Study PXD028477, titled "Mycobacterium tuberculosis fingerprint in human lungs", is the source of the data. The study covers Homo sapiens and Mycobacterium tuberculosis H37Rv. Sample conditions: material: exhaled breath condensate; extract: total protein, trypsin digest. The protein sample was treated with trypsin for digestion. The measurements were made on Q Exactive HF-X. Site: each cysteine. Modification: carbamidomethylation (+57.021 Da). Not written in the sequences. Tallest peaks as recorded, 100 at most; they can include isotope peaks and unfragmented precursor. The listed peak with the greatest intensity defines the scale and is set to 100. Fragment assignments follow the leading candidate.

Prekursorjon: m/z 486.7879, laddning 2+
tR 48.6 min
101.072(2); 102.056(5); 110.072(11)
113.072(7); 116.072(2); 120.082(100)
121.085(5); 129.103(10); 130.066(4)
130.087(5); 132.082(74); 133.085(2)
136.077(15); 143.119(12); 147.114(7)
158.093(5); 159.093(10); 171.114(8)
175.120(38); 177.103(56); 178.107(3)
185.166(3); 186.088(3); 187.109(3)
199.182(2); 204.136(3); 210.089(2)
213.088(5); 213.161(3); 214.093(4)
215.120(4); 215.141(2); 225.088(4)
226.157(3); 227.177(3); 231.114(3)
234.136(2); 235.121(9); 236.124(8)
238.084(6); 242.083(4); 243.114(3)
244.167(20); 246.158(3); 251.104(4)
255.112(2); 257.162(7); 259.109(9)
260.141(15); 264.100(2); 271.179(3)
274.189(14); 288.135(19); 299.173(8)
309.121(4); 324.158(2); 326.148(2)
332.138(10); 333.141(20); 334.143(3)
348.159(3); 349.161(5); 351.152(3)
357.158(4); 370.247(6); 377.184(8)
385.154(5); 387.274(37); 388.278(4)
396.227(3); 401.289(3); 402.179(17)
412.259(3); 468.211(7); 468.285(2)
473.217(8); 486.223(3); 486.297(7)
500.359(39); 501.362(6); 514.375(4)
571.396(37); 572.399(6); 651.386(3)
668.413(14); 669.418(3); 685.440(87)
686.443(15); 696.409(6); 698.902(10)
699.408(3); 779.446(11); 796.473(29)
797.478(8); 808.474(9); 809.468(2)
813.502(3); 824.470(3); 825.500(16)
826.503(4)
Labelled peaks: 685.440 y6+, 500.359 y4+, 175.120 y1+, 571.396 y5+, 288.135 b2+, 402.179 b3+, 260.141 a2+, 686.443 y6+ iso1, 668.413 y6-NH3+, 159.093 immonium W, 473.217 b4+, 501.362 y4+ iso1, 572.399 y5+ iso1, 385.154 b3-NH3+, 158.093 y1-NH3+, 669.418 y6-NH3+ iso1, 401.289 y3+, 271.179 y2-NH3+
Hits: {"TWNAVLLR": "99%"}
Precursor mass error: +6.2 ppm
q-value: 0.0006
Protein: UDP-glucose 4-epimerase (GALE, Q14376)
Protein positions: 177-184
Taxon: Homo sapiens
Order not fixed by the main ion series: T1-W2